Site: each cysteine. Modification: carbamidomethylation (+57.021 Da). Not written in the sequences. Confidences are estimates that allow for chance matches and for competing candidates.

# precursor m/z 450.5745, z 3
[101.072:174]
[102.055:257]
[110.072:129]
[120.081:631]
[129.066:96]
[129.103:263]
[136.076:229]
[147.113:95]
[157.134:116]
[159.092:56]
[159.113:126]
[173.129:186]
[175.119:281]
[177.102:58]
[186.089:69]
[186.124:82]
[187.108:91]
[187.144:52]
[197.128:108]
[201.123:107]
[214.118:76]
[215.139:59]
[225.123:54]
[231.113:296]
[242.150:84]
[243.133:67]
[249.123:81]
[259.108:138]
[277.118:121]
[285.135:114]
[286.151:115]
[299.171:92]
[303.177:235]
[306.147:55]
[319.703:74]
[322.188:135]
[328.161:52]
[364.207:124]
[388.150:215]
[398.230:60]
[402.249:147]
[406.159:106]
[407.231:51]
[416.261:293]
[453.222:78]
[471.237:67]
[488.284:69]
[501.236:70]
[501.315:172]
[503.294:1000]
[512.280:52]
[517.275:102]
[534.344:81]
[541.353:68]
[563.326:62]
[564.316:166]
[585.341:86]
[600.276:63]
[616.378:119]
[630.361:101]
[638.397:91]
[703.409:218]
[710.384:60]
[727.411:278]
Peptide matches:
#1 EFELQSLSLQR (prob. 0.99)
Modifications: none
Elemental formula: C59H96N16O20
Error: +2.2 ppm
Matched intensity: 52%
Backbone bonds with an ion: 8 of 10
From protein: Microtubule cross-linking factor 2 (MTCL2, O94964)
Residues: 874-884
Protein's organism: Homo sapiens
Peak identities: 101.072 = imm(Q), 102.055 = a1, 120.081 = imm(F), 173.129 = internal-SL-CO, 175.119 = y1, 201.123 = internal-SL, 215.139 = internal-EL-CO, 225.123 = internal-EL-H2O, 242.150 = internal-LQ, 243.133 = internal-EL, 249.123 = a2, 259.108 = b2-H2O, 277.118 = b2, 286.151 = y2-NH3, 303.177 = y2, 388.150 = b3-H2O, 406.159 = b3, 407.231 = y7-H2O++, 416.261 = y3, 501.236 = b4-H2O, 503.294 = y4, 616.378 = y5, 703.409 = y6

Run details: The sample material stems from Homo sapiens. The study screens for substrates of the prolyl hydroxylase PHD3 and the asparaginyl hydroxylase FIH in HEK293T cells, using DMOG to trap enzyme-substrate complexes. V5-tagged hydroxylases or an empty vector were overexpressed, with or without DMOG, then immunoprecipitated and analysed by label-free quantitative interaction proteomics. Sample details: strain: HEK293T; medium: DMEM with 10% fetal calf serum and 2 mM glutamine; method: Q Exactive, HCD, label-free. Digestion enzyme: trypsin. How were the ions fragmented? By HCD.